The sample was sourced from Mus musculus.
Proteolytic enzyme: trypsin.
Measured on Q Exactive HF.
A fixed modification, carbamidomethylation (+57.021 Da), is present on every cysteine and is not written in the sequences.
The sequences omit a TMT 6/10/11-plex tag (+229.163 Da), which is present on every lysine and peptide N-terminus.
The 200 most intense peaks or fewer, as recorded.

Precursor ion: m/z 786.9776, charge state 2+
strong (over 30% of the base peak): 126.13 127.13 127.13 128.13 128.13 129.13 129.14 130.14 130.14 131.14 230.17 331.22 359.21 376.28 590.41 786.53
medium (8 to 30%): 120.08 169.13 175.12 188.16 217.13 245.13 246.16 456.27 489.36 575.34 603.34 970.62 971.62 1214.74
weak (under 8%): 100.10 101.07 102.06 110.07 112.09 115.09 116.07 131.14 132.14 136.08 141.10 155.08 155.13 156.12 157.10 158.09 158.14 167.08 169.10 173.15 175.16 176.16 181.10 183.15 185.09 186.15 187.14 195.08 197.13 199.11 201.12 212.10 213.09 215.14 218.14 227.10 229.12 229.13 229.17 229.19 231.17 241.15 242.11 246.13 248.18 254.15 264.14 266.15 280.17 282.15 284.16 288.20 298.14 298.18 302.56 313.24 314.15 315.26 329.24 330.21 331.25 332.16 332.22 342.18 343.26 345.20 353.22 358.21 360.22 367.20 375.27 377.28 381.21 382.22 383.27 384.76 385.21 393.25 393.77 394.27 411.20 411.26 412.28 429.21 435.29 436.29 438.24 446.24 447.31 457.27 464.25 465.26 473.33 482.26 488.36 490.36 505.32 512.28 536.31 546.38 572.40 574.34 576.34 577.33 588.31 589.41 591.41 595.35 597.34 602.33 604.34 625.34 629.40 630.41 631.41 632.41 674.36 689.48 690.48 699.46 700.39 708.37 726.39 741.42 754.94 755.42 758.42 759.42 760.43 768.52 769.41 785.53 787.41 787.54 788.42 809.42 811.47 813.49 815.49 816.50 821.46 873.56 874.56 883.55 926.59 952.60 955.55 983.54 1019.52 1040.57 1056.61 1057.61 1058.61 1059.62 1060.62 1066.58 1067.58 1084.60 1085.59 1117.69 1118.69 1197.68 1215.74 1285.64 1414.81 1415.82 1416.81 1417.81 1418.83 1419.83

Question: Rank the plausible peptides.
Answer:
1. EPFPSPVTIK	firm, 99%

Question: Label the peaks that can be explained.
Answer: 102.06 -> imm. E, 120.08 -> imm. F, 126.13 -> reporter, 127.13 -> reporter, 127.13 -> reporter, 128.13 -> reporter, 128.13 -> reporter, 129.13 -> reporter, 129.14 -> reporter, 130.14 -> reporter, 130.14 -> reporter, 131.14 -> reporter, 131.14 -> reporter, 132.14 -> reporter M+1, 157.10 -> int PS-CO, 167.08 -> int PS-H2O, 169.13 -> int PV-CO, 185.09 -> int PS, 187.14 -> int TI-CO, 197.13 -> int PV, 201.12 -> int VT, 215.14 -> int TI, 217.13 -> int PF-CO, 218.14 -> int PF-CO M+1, 230.17 -> whole tag, 231.17 -> whole tag M+1, 245.13 -> int PF, 246.13 -> int PF M+1, 264.14 -> int PSP-H2O, 266.15 -> int SPV-H2O, 280.17 -> int PVT-H2O, 282.15 -> int PSP, 284.16 -> int SPV, 298.18 -> int PVT, 314.15 -> int FPS-H2O, 331.22 -> a1, 332.16 -> int FPS, 332.22 -> a1 M+1, 342.18 -> int PFP, 359.21 -> b1, 360.22 -> b1 M+1, 376.28 -> y1, 377.28 -> y1 M+1, 381.21 -> int PSPV, 382.22 -> int PSPV M+1, 384.76 -> y5-H2O++, 385.21 -> int SPVT, 393.77 -> y5++, 394.27 -> y5++ M+1, 411.26 -> int PVTI, 429.21 -> int PFPS, 456.27 -> b2, 457.27 -> b2 M+1, 482.26 -> int PSPVT, 489.36 -> y2, 490.36 -> y2 M+1, 572.40 -> y3-H2O, 575.34 -> a3, 576.34 -> a3 M+1, 590.41 -> y3, 591.41 -> y3 M+1, 595.35 -> int PSPVTI, 603.34 -> b3, 604.34 -> b3 M+1, 625.34 -> int PFPSPV, 689.48 -> y4, 690.48 -> y4 M+1, 700.39 -> b4, 768.52 -> y5-H2O, 769.41 -> b5-H2O, 873.56 -> y6, 874.56 -> y6 M+1, 952.60 -> y7-H2O, 955.55 -> a7, 970.62 -> y7, 971.62 -> y7 M+1, 983.54 -> b7, 1066.58 -> b8-H2O, 1067.58 -> b8-H2O M+1, 1084.60 -> b8, 1085.59 -> b8 M+1, 1117.69 -> y8, 1118.69 -> y8 M+1, 1197.68 -> b9, 1214.74 -> y9, 1215.74 -> y9 M+1

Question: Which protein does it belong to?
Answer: Voltage-dependent calcium channel subunit alpha-2/delta-1 (Cacna2d1, O08532), residues 25 to 34.

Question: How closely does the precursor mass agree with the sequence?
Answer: theoretical_mz=786.9737; error=+4.9 ppm.